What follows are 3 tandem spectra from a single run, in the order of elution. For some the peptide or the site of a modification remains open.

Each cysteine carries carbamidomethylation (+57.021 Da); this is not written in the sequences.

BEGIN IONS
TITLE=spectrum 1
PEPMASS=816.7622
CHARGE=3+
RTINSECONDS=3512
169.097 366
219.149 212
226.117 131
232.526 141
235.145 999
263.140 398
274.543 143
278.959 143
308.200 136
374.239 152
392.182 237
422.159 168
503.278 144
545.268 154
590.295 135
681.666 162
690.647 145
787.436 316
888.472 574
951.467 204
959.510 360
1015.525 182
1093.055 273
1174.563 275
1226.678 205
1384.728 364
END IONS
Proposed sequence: VYEEWNLKGTGPLATNGIEAGVK as its M+2 isotope
Confidence: moderate, 80%
Runners-up: VYEEWN[+0.9840]LKGTGPLATNGIEAGVK as its M+1 isotope - very low, 5%
Fragment assignments, assuming the first: 235.145 [a2] | 263.140 [b2] | 374.239 [y4] | 392.182 [b3] | 503.278 [y5] | 787.436 [y8] | 888.472 [y9] | 959.510 [y10] | 1226.678 [y13] | 1384.728 [y15]

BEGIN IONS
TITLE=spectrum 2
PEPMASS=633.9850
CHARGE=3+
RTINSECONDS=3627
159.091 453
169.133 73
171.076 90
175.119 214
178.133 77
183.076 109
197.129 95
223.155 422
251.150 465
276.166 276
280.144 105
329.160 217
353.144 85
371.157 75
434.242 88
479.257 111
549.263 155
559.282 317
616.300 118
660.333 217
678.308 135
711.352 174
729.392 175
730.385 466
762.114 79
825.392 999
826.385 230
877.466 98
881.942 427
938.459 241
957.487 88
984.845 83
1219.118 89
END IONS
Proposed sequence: HLLDLVDDTPVTPGETR with a sodium ion in place of a proton (+21.982 Da); the site is not settled
Confidence: high, 90%
Fragment assignments: 169.133 [internal-PV-CO] | 175.119 [y1] | 197.129 [internal-PV] | 223.155 [a2] | 251.150 [b2] | 276.166 [y2] | 280.144 [y5(2+)] | 479.257 [b4] | 559.282 [y5] | 660.333 [y6] | 711.352 [y13(2+)] | 825.392 [y15(2+)] | 881.942 [y16(2+)] | 957.487 [y9]

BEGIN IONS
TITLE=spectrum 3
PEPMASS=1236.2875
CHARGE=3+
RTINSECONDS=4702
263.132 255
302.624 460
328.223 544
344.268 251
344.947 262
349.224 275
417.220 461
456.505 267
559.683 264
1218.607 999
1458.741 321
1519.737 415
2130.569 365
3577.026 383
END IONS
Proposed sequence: TILVYGHYDVQPALKEDGWATEPFELTVDGQGR as its M+2 isotope
Confidence: low, 55%
Fragment assignments: 328.223 [b3] | 417.220 [y4] | 1218.607 [y11] | 1519.737 [y14]

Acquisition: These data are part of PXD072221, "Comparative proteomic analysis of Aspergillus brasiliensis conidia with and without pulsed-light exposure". The sample comes from Aspergillus brasiliensis CBS 101740. The sample: strain: CBS 101740; material: conidia; treatment: untreated control; dose: 0 J/cm2. Digested with trypsin. The measurements were made on Q Exactive HF.